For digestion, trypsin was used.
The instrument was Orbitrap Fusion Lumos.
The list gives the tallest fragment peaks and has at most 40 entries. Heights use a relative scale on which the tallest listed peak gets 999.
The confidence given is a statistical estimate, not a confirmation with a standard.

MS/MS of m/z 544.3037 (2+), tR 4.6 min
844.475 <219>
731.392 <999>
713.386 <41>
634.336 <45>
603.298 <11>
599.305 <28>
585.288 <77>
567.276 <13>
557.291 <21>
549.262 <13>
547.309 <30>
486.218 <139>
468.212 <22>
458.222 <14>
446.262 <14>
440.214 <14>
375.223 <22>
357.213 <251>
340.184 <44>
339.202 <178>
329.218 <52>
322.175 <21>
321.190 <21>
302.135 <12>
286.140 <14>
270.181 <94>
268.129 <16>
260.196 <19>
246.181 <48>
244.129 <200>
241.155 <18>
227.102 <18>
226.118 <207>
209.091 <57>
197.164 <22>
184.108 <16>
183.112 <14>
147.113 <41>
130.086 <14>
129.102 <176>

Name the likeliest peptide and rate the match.
  DKLPSTAEVK, probability 99%

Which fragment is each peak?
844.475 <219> y8
731.392 <999> y7
713.386 <41> b7
634.336 <45> y6
603.298 <11> ?
599.305 <28> ?
585.288 <77> int. PSTAEV
567.276 <13> ?
557.291 <21> ?
549.262 <13> ?
547.309 <30> y5
486.218 <139> int. PSTAE
468.212 <22> ?
458.222 <14> ?
446.262 <14> y4
440.214 <14> ?
375.223 <22> y3
357.213 <251> b3
340.184 <44> b3-17
339.202 <178> b3-18
329.218 <52> a3
322.175 <21> ?
321.190 <21> ?
302.135 <12> int. TAE
286.140 <14> int. PST
270.181 <94> ?
268.129 <16> int. PST-18
260.196 <19> ?
246.181 <48> y2
244.129 <200> b2
241.155 <18> ?
227.102 <18> b2-17
226.118 <207> b2-18
209.091 <57> ?
197.164 <22> ?
184.108 <16> ?
183.112 <14> ?
147.113 <41> y1
130.086 <14> y1-17
129.102 <176> y1-18